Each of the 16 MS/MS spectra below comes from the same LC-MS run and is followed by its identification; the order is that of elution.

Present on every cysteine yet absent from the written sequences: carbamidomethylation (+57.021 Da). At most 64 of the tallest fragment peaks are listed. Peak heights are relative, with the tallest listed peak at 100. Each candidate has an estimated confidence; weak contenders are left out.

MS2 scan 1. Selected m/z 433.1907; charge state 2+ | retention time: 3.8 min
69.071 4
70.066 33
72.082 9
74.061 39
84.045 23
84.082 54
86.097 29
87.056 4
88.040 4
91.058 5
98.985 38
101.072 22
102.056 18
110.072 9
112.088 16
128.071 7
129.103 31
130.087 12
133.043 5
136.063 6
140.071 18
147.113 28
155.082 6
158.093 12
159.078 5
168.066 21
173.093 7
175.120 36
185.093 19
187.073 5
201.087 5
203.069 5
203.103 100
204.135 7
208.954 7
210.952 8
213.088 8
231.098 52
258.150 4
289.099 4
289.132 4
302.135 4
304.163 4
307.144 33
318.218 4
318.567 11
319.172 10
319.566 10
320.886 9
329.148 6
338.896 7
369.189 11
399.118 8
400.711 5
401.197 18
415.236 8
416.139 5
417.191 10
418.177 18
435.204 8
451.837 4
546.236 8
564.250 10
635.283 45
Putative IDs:
- TEAEQCK 0.99
Observed mass: 864.367 Da
Fragment assignments: 74.06 (a1); 84.05 (imm. E-H2O); 84.08 (imm. K-NH3); 101.07 (imm. Q); 102.06 (imm. E); 129.10 (y1-H2O); 130.09 (y1-NH3); 133.04 (imm. C(cam)); 147.11 (y1); 203.10 (a2); 213.09 (b2-H2O); 231.10 (b2); 289.13 (y2-H2O); 302.14 (b3); 307.14 (y2); 329.15 (int AEQ); 417.19 (y3-H2O); 418.18 (y3-NH3); 435.20 (y3); 546.24 (y4-H2O); 564.25 (y4); 635.28 (y5)

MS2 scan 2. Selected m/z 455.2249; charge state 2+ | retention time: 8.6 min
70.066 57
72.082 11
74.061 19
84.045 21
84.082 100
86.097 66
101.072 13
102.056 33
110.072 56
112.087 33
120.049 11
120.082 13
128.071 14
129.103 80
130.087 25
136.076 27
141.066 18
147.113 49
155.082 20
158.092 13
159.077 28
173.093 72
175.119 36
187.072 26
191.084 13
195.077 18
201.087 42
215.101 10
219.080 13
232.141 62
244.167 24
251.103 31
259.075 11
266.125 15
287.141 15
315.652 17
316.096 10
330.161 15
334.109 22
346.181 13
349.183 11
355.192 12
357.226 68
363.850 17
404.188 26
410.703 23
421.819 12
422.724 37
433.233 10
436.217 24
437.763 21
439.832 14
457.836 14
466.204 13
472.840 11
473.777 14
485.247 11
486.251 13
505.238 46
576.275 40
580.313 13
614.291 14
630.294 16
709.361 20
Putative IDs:
- AEEAHQPK 0.95
Observed mass: 908.435 Da
Fragment assignments: 70.07 (imm. P); 84.05 (imm. E-H2O); 84.08 (imm. K-NH3); 101.07 (imm. Q); 102.06 (imm. E); 110.07 (imm. H); 129.10 (y1-H2O); 130.09 (y1-NH3); 147.11 (y1); 173.09 (a2); 201.09 (b2); 244.17 (y2); 346.18 (y6-H2O 2+); 355.19 (y3-NH3); 410.70 (y7-H2O 2+); 466.20 (int EAHQ); 580.31 (y5); 709.36 (y6)

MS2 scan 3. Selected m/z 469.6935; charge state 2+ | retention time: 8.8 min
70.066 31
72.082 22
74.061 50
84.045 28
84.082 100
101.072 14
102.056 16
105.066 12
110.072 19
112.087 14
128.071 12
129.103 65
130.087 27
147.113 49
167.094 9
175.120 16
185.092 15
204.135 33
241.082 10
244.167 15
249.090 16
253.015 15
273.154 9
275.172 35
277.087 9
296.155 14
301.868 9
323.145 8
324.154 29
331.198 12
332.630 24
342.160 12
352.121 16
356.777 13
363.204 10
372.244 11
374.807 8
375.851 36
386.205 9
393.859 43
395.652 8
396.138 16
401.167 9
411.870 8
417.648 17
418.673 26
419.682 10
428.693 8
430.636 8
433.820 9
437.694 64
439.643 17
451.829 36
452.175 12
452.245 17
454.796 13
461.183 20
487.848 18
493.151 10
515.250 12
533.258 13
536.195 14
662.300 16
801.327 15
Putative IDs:
- M[Oxidation]EEEEGAK 0.99
Observed mass: 937.372 Da
Fragment assignments: 84.05 (imm. E-H2O); 84.08 (imm. K-NH3); 102.06 (imm. E); 129.10 (y1-H2O); 130.09 (y1-NH3); 147.11 (y1); 249.09 (a2); 275.17 (y3); 277.09 (b2); 323.15 (y6-NH3 2+); 386.21 (y4-H2O); 437.69 (prec-CH4SO 2+); 461.18 (prec-NH3 2+); 515.25 (y5-H2O); 533.26 (y5); 662.30 (y6)

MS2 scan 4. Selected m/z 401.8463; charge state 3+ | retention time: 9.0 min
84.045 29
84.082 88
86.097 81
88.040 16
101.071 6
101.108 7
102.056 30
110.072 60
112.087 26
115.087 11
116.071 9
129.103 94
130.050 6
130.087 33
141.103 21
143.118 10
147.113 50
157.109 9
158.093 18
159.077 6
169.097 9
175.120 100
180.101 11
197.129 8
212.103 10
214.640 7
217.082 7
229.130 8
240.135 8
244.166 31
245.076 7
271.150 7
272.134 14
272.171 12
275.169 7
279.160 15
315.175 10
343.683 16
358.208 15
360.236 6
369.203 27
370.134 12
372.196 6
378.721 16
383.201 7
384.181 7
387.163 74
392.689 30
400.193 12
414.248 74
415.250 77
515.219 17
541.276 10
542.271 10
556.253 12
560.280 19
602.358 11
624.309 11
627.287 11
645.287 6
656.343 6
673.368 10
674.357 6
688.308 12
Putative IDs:
- RNEDEDSPNK 0.90
Observed mass: 1202.517 Da
Fragment assignments: 84.05 (imm. E-H2O); 84.08 (imm. K-NH3); 88.04 (imm. D); 101.11 (imm. K); 102.06 (imm. E); 112.09 (imm. R-NH3); 129.10 (y1-H2O); 130.09 (y1-NH3); 147.11 (y1); 271.15 (b2); 358.21 (y3); 372.20 (a3); 400.19 (b3); 515.22 (b4)

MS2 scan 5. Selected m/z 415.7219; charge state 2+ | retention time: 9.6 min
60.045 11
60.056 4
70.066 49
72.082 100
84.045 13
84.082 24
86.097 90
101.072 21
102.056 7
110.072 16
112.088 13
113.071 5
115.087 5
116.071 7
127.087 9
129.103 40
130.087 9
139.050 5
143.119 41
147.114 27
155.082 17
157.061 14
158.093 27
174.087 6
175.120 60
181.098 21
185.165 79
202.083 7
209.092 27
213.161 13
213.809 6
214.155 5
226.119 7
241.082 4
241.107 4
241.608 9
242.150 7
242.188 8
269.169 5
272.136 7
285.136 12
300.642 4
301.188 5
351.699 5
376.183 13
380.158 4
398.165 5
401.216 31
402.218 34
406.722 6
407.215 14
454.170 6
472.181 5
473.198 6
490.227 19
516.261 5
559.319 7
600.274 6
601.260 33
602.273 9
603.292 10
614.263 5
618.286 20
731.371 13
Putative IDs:
- VLQNGGDK 0.99
Observed mass: 829.429 Da
Fragment assignments: 72.08 (imm. V); 84.05 (imm. Q-NH3); 84.08 (imm. K-NH3); 86.10 (imm. L/I); 101.07 (imm. Q); 129.10 (y1-H2O); 130.09 (y1-NH3); 147.11 (y1); 185.17 (a2); 213.16 (b2); 214.16 (int LQ-CO); 242.15 (int LQ); 300.64 (y6-H2O 2+); 376.18 (y4); 406.72 (prec-H2O 2+); 407.22 (prec-NH3 2+); 473.20 (y5-NH3); 490.23 (y5); 600.27 (y6-H2O); 601.26 (y6-NH3); 618.29 (y6); 731.37 (y7)

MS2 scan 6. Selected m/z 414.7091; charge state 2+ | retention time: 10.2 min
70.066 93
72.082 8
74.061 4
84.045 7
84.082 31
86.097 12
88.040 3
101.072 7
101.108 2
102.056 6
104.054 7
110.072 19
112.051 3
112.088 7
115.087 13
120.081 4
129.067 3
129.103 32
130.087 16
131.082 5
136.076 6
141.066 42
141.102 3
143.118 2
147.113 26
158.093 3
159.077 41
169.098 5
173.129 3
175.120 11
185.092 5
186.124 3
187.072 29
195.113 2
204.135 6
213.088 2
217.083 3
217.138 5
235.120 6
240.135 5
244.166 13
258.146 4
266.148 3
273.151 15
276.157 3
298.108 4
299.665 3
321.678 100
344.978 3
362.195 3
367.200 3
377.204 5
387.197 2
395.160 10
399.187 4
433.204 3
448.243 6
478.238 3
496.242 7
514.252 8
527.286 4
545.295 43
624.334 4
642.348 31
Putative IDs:
- ADPPATEK 0.99
Observed mass: 827.404 Da
Fragment assignments: 70.07 (imm. P); 74.06 (imm. T); 84.05 (imm. E-H2O); 84.08 (imm. K-NH3); 88.04 (imm. D); 101.11 (imm. K); 102.06 (imm. E); 129.10 (y1-H2O); 130.09 (y1-NH3); 141.10 (int PA-CO); 147.11 (y1); 159.08 (a2); 169.10 (int PA); 185.09 (int DP-CO); 187.07 (b2); 195.11 (int PP); 213.09 (int DP); 258.15 (y2-H2O); 266.15 (int PPA); 273.15 (y5 2+); 276.16 (y2); 321.68 (y6 2+); 367.20 (int PPAT); 377.20 (y3); 399.19 (int PATE); 448.24 (y4); 496.24 (int PPATE); 527.29 (y5-H2O); 545.30 (y5); 624.33 (y6-H2O); 642.35 (y6)

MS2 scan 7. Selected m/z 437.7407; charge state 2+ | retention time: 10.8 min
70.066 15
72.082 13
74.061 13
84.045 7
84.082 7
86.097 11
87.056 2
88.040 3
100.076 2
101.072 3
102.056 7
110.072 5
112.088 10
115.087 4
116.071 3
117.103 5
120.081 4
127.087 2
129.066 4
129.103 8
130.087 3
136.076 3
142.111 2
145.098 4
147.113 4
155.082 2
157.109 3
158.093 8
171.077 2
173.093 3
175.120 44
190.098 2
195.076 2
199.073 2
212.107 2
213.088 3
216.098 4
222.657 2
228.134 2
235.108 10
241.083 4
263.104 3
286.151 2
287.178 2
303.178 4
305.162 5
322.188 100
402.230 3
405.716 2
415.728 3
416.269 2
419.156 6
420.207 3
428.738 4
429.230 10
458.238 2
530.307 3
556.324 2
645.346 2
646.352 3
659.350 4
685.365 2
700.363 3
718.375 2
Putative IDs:
- RTEAIER 0.85
Observed mass: 873.467 Da
Fragment assignments: 74.06 (imm. T); 84.05 (imm. E-H2O); 86.10 (imm. L/I); 102.06 (imm. E); 112.09 (imm. R-NH3); 157.11 (y1-H2O); 158.09 (y1-NH3); 175.12 (y1); 286.15 (y2-H2O); 428.74 (prec-H2O 2+); 429.23 (prec-NH3 2+); 458.24 (b4); 700.36 (b6); 718.38 (y6)

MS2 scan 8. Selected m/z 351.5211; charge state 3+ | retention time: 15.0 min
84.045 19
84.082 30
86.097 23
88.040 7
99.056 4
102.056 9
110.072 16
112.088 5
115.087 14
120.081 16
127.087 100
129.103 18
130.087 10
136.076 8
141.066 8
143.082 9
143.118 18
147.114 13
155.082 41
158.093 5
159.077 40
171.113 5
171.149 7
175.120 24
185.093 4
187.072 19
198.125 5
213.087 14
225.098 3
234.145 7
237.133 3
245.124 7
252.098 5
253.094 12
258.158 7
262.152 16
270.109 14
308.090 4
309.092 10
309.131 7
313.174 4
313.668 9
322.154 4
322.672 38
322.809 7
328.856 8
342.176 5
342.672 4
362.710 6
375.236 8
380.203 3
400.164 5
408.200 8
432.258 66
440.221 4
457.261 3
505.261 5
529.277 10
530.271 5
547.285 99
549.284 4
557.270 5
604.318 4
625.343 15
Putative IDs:
- DAAAVGNHVAK 0.90
Observed mass: 1051.541 Da
Fragment assignments: 84.08 (imm. K-NH3); 88.04 (a1); 110.07 (imm. H); 129.10 (y1-H2O); 130.09 (y1-NH3); 147.11 (y1); 159.08 (a2); 187.07 (b2); 313.17 (y6 2+); 362.71 (y7 2+); 625.34 (y6)

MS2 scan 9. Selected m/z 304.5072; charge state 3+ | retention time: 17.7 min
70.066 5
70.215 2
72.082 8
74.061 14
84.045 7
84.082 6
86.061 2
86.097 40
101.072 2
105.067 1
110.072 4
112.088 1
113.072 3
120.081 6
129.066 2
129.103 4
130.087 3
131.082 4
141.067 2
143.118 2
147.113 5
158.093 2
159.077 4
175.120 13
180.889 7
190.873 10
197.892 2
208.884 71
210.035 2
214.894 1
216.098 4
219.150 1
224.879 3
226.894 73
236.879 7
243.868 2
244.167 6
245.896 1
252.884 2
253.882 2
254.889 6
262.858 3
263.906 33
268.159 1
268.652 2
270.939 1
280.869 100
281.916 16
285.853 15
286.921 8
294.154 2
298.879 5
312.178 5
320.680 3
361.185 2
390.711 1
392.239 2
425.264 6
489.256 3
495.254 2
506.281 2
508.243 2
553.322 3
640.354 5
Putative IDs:
- LGTSQLHR 0.99
Observed mass: 910.500 Da
Fragment assignments: 74.06 (imm. T); 84.05 (imm. Q-NH3); 86.10 (imm. L/I); 101.07 (imm. Q); 110.07 (imm. H); 112.09 (imm. R-NH3); 143.12 (a2); 158.09 (y1-NH3); 175.12 (y1); 244.17 (a3); 268.65 (y4-NH3 2+); 312.18 (y2); 320.68 (y5 2+); 390.71 (y7-H2O 2+); 425.26 (y3); 553.32 (y4); 640.35 (y5)

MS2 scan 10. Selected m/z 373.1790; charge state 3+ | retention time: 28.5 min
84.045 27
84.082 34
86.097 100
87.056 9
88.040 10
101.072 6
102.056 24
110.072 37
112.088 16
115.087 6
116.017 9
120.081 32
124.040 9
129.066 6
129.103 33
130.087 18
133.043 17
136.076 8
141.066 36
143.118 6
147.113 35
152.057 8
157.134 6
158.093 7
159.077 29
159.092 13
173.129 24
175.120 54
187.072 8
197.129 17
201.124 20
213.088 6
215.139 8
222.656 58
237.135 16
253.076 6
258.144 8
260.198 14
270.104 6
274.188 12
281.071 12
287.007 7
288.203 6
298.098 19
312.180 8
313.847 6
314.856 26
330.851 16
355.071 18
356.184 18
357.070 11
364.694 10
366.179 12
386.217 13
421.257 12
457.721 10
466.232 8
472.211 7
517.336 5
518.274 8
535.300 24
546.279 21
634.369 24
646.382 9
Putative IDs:
- GECHVNFVR 0.99
Observed mass: 1116.515 Da
Fragment assignments: 84.05 (imm. E-H2O); 87.06 (imm. N); 102.06 (imm. E); 110.07 (imm. H); 112.09 (imm. R-NH3); 120.08 (imm. F); 133.04 (imm. C(cam)); 158.09 (y1-NH3); 159.08 (a2); 175.12 (y1); 187.07 (b2); 274.19 (y2); 386.22 (y6 2+); 421.26 (y3); 457.72 (y7-NH3 2+); 466.23 (y7 2+); 472.21 (b8 2+); 518.27 (y4-NH3); 535.30 (y4); 634.37 (y5)

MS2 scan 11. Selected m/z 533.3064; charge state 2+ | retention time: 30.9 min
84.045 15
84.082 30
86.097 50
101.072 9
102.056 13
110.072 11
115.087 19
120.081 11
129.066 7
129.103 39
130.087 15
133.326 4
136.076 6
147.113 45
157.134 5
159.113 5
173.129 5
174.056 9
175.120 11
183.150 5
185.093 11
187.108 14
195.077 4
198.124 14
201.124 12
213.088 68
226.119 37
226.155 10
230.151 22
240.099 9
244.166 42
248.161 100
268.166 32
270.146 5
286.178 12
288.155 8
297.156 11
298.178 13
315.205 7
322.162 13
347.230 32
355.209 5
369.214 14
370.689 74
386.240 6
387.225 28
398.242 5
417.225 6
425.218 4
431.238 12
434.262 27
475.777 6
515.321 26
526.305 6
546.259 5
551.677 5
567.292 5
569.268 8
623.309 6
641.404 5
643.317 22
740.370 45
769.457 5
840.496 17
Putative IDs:
- PQAQAALAAPK 0.90
Observed mass: 1064.598 Da
Fragment assignments: 84.05 (imm. Q-NH3); 84.08 (imm. K-NH3); 86.10 (imm. L/I); 101.07 (imm. Q); 129.10 (y1-H2O); 130.09 (y1-NH3); 147.11 (y1); 198.12 (a2); 226.12 (b2); 226.16 (y2-H2O); 244.17 (y2); 297.16 (b3); 298.18 (y3-NH3); 315.21 (y3); 369.21 (y4-NH3); 386.24 (y4); 425.22 (b4); 567.29 (b6); 641.40 (y7); 769.46 (y8); 840.50 (y9)

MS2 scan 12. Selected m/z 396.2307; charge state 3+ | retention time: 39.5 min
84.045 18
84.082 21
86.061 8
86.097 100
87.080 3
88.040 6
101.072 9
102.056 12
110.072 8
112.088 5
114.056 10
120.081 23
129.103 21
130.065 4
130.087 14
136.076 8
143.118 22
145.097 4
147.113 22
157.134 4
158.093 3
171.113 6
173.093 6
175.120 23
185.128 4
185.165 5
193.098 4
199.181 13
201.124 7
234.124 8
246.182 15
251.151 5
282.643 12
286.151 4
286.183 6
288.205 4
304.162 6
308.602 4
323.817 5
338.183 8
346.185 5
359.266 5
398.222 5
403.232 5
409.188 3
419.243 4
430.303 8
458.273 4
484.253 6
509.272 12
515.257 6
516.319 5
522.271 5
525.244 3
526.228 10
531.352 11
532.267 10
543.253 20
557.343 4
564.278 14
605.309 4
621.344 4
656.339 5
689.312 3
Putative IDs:
- QREEITAIVK 0.99
Observed mass: 1185.670 Da
Fragment assignments: 84.05 (imm. E-H2O); 84.08 (imm. K-NH3); 86.10 (imm. L/I); 101.07 (a1); 102.06 (imm. E); 112.09 (imm. R-NH3); 129.10 (y1-H2O); 130.09 (y1-NH3); 147.11 (y1); 246.18 (y2); 359.27 (y3); 430.30 (y4); 515.26 (a4); 525.24 (b4-H2O); 526.23 (b4-NH3); 531.35 (y5); 543.25 (b4); 656.34 (b5)

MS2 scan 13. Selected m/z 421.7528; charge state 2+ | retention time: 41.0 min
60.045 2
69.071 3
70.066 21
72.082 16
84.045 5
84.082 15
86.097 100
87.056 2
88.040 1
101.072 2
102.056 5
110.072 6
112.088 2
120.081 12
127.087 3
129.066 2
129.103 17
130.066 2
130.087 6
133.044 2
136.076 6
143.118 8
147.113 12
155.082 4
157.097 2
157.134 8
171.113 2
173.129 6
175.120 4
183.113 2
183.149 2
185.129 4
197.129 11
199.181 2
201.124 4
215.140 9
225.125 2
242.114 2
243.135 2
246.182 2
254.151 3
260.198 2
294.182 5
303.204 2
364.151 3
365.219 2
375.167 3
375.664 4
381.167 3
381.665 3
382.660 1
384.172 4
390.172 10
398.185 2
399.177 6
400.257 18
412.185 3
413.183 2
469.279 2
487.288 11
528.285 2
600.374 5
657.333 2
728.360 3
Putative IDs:
- ELLSPGVK 0.99
Observed mass: 841.491 Da
Fragment assignments: 60.05 (imm. S); 70.07 (imm. P); 72.08 (imm. V); 84.05 (imm. E-H2O); 84.08 (imm. K-NH3); 86.10 (imm. L/I); 102.06 (a1); 127.09 (int PG-CO); 129.10 (y1-H2O); 130.09 (y1-NH3); 147.11 (y1); 155.08 (int PG); 157.10 (int GV); 173.13 (int LS-CO); 183.11 (int LS-H2O); 201.12 (int LS); 215.14 (a2); 225.13 (b2-H2O); 242.11 (int SPG); 243.14 (b2); 246.18 (y2); 254.15 (int PGV); 303.20 (y3); 400.26 (y4); 469.28 (y5-H2O); 487.29 (y5); 600.37 (y6)

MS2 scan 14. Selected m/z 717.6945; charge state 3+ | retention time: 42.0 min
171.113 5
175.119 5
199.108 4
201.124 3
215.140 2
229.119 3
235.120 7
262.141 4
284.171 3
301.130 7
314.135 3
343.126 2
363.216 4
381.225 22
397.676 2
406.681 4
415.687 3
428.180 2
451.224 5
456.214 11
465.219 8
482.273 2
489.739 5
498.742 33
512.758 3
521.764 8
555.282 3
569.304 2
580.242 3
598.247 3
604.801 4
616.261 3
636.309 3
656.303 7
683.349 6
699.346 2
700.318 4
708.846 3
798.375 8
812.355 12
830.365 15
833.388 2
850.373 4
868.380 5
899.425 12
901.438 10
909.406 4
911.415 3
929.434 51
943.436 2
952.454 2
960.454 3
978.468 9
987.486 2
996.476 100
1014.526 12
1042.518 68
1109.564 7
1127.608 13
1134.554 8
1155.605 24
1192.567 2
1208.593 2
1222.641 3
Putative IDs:
- GTRPEDSSVLIPTDNSTPHK 0.99
Observed mass: 2150.062 Da
Fragment assignments: 171.11 (int PT-CO); 199.11 (int PT); 235.12 (int PH); 284.17 (y2); 314.14 (int PTD); 363.22 (y3-H2O); 381.23 (y3); 406.68 (b8-H2O 2+); 415.69 (b8 2+); 428.18 (int PTDN); 456.21 (b9-H2O 2+); 465.22 (b9 2+); 482.27 (y4); 489.74 (y9-H2O 2+); 498.74 (y9 2+); 512.76 (b10-H2O 2+); 521.76 (b10 2+); 555.28 (y10 2+); 569.30 (y5); 616.26 (int PTDNST); 656.30 (b6); 683.35 (y6); 798.38 (y7); 812.36 (b8-H2O); 830.37 (b8); 899.43 (y8); 901.44 (a9); 911.42 (b9-H2O); 929.43 (b9); 978.47 (y9-H2O); 996.48 (y9); 1014.53 (a10); 1042.52 (b10); 1109.56 (y10); 1127.61 (a11); 1155.61 (b11); 1222.64 (y11)

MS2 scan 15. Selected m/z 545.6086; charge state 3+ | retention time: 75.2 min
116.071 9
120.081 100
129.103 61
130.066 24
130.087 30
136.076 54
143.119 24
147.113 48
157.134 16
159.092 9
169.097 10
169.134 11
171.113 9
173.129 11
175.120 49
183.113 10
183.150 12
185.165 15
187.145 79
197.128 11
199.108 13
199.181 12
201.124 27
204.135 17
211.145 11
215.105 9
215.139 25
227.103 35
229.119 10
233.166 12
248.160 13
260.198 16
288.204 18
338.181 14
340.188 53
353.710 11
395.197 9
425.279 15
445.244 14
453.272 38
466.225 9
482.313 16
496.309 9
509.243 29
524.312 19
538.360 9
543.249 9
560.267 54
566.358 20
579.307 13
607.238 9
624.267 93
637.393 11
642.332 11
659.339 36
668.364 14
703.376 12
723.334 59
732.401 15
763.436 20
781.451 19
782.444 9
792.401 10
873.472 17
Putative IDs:
- IPELLASGMVDNM[Oxidation]TK 0.99
Observed mass: 1633.804 Da
Fragment assignments: 116.07 (y2-NH3 2+); 129.10 (y1-H2O); 130.09 (y1-NH3); 147.11 (y1); 183.15 (a2); 211.15 (b2); 248.16 (y2); 340.19 (b3); 395.20 (y3); 425.28 (a4); 445.24 (y4-CH4SO); 453.27 (b4); 509.24 (y4); 524.31 (int PELLA); 538.36 (a5); 560.27 (y5-CH4SO); 566.36 (b5); 607.24 (y5-NH3); 624.27 (y5); 637.39 (b6); 659.34 (y6-CH4SO); 723.33 (y6); 763.44 (b8-H2O); 781.45 (b8)

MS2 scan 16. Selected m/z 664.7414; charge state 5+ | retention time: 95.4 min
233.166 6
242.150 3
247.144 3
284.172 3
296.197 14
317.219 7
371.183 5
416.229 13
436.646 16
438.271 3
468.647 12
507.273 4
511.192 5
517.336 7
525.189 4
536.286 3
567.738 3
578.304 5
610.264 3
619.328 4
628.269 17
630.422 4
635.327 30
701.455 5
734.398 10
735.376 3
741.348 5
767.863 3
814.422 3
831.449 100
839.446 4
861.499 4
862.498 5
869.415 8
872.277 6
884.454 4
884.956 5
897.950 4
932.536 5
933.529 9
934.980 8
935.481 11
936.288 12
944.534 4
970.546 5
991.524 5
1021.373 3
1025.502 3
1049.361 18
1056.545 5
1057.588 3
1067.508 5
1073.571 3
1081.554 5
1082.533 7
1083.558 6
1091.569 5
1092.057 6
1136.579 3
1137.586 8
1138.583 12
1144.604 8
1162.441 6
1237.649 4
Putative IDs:
- HTSTSNIQVGLAELTSVSNHVSSPFELSIHK 0.90
Observed mass: 3318.671 Da
Fragment assignments: 284.17 (y2); 371.18 (b7 2+); 610.26 (b6-H2O); 628.27 (b6); 741.35 (b7); 869.42 (b8); 884.45 (y16 2+); 884.96 (y16 2+ isotope); 934.98 (y17 2+); 935.48 (y17 2+ isotope); 970.55 (y8); 991.52 (y18 2+); 1025.50 (b10); 1091.57 (y20 2+); 1138.58 (b11); 1144.60 (y10)
Likely interfering peptide: ITVVGVGQVGM[Oxidation]ACAISILGK [z=3] - 317.22 (y3); 517.34 (y5); 630.42 (y6); 701.46 (y7); 1136.58 (y11)

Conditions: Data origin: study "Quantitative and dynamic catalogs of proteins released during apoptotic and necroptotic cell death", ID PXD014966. The origin of the sample is Homo sapiens. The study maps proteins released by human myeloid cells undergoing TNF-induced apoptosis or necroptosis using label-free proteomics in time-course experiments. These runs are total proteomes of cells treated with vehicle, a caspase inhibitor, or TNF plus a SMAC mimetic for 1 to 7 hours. Sample details: time: 7 h; method: label-free. The peptides come from proteins digested with trypsin. Fragmentation technique: HCD.